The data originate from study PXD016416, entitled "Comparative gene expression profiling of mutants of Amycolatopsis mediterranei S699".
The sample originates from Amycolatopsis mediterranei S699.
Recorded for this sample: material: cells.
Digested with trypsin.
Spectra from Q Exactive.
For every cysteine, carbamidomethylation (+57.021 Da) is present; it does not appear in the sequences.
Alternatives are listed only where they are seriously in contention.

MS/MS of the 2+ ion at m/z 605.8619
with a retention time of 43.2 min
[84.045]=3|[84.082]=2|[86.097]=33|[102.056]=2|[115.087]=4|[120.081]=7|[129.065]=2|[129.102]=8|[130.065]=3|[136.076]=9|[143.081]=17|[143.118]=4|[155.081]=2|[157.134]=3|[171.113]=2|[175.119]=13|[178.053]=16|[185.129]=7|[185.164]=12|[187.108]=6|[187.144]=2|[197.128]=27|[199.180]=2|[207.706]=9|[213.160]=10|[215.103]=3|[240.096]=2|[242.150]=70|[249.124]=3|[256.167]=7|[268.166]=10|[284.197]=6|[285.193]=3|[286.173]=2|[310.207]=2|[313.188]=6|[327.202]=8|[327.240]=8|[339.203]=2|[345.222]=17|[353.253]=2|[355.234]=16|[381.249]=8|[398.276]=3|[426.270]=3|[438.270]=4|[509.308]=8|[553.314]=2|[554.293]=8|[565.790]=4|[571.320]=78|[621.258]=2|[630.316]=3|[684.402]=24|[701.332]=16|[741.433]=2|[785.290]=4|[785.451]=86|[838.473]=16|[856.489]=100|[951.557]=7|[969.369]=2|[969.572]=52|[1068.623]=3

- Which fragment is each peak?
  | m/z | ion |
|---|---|
| 856.489 | y8 |
| 785.451 | y7 |
| 571.320 | y5 |
| 242.150 | b3 |
| 969.572 | y9 |
| 86.097 | imm. L/I |
| 684.402 | y6 |
| 143.081 | b2 |
| 345.222 | y3 |
| 838.473 | y8-H2O |
| 355.234 | b4 |
| 175.119 | y1 |
| 185.164 | internal-VL-CO |
| 268.166 | internal-LAT-H2O |
| 213.160 | internal-VL |
| 554.293 | y5-NH3 |
| 509.308 | b6-H2O |
| 327.240 | a4 |
| 951.557 | y9-H2O |
| 185.129 | internal-LA |
| 284.197 | internal-AVL |
| 115.087 | a2 |
| 143.118 | internal-AV-CO |
| 84.045 | imm. E-H2O |
| 426.270 | b5 |
| 157.134 | internal-LA-CO |
| 398.276 | a5 |
| 171.113 | internal-AV |
| 102.056 | imm. E |
| 286.173 | internal-LAT |

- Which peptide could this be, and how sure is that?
  AAVLATLPEGIR, almost certain, 99%

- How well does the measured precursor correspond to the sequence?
  Against the calculated m/z of 605.8613, the error is +0.9 ppm.

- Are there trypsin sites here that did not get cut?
  No missed cleavages.

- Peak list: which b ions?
  b2, b3, b4 and b5.